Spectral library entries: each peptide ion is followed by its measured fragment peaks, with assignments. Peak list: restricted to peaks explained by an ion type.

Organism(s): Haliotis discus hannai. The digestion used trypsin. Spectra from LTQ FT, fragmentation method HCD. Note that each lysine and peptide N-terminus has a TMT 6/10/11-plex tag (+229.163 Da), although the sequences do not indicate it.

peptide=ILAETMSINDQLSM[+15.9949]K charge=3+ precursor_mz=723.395
230.170  100 (tag ion)
315.259  12 (a1)
343.254  28 (b1)
358.135  10 (internal NDQ)
376.275  87 (y1)
456.338  21 (b2)
459.312  21 (y2-CH4SO)
523.311  14 (y2)
527.375  23 (b3)
546.344  75 (y3-CH4SO)
610.342  41 (y3)
656.417  55 (b4)
659.428  33 (y4-CH4SO)
739.453  16 (b5-H2O)
757.464  53 (b5)
870.491  6 (b6-H2O)
888.503  21 (b6)
957.527  40 (b7-H2O)
975.538  28 (b7)
1016.555  6 (y7-CH4SO)
1070.615  7 (b8-H2O)
Estimated probability: 0.99